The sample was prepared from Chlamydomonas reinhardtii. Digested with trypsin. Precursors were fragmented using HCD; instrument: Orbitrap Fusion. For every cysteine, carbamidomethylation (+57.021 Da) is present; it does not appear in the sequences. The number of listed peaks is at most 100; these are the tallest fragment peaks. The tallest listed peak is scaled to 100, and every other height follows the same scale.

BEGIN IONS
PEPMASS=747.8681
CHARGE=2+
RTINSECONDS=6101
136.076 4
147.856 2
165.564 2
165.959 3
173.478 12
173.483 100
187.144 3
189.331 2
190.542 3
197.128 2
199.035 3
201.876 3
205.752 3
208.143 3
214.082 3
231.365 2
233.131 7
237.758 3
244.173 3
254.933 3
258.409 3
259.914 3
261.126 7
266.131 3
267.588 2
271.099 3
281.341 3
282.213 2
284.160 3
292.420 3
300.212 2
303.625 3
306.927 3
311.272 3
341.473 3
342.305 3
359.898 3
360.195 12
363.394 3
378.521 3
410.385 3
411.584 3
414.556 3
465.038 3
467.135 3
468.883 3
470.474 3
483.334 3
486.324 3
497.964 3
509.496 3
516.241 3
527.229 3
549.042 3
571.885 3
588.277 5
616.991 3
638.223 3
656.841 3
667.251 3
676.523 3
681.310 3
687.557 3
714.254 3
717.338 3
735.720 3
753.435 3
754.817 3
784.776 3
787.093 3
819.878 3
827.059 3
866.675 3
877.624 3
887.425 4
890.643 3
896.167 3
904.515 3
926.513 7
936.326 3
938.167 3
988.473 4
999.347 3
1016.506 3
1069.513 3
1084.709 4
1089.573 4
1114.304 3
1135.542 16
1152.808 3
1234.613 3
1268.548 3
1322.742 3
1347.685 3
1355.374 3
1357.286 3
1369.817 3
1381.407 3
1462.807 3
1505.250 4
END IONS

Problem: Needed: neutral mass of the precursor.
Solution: Applying (m/z − 1.00728) × 2 yields 1493.722 Da.

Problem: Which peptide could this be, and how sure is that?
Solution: M[+15.9949]LVFTLADSYYR
Est. probability: 0.99
Lower-ranked matches: nothing close

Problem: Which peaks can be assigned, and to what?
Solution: 1135.542 [y9] | 360.195 [b3] | 261.126 [b2] | 233.131 [a2] | 588.277 [y4] | 887.425 [y7] | 988.473 [y8] | 136.076 [Imm-Y] | 1234.613 [y10] | 1347.685 [y11] | 197.128 [b2-CH4SO]

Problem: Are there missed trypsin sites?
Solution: None.

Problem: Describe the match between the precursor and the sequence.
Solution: Since the calculated m/z is 747.8685, the error works out to -0.5 ppm.